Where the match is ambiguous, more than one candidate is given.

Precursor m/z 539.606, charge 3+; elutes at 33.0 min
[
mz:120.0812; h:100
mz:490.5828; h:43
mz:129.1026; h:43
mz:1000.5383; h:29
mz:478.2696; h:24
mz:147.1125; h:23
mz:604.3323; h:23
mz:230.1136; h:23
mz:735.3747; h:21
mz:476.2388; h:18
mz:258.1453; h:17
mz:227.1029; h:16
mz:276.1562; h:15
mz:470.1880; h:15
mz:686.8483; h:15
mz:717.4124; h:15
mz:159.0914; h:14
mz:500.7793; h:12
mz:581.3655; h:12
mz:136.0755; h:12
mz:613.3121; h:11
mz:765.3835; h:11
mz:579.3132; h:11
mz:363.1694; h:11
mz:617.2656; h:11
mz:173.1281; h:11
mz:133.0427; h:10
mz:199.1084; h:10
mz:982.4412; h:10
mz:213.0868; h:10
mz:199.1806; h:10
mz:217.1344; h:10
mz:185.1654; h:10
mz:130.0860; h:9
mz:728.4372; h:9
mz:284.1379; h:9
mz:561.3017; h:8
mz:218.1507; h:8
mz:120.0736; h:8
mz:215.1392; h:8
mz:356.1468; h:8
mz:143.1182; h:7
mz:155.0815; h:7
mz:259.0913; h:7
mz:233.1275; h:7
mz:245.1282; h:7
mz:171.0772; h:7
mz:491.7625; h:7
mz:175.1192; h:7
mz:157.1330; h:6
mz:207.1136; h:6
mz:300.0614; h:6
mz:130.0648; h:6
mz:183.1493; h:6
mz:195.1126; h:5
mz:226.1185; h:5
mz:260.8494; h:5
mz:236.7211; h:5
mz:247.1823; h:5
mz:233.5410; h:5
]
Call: FPEENPWLKAEEK
Conf.: 99%
Share of listed intensity explained: 63%; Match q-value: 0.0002; Species: Anaerostipes caccae; Neutral mass: 1615.796 Da; Residues whose order the peaks leave open: E3-N5, P6-W7, A10-E11
Fragment matches: Imm-F = 120.0812; y(1)-H2O = 129.1026; y(1)-NH3 = 130.0860; y(1) = 147.1125; Imm-W = 159.0914; internal PE-CO = 199.1084; a(2) = 217.1344; internal PE = 227.1029; b(2) = 245.1282; y(2)-H2O = 258.1453; internal EE = 259.0913; y(2) = 276.1562; internal PW = 284.1379; internal PEE = 356.1468; internal PEEN = 470.1880; y(4) = 476.2388; y(12)^3 = 490.5828; y(8)-H2O^2 = 491.7625; y(8)^2 = 500.7793; y(5) = 604.3323; y(10)-H2O^2 = 613.3121; b(5) = 617.2656; y(11)^2 = 686.8483; y(6) = 717.4124; y(12)^2 = 735.3747; y(8) = 1000.5383

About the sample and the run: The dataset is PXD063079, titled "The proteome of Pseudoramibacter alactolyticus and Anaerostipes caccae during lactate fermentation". The study's record names Anaerostipes caccae and Pseudoramibacter alactolyticus. The digesting enzyme was trypsin. Instrument used: Q Exactive. Fragmentation used: HCD.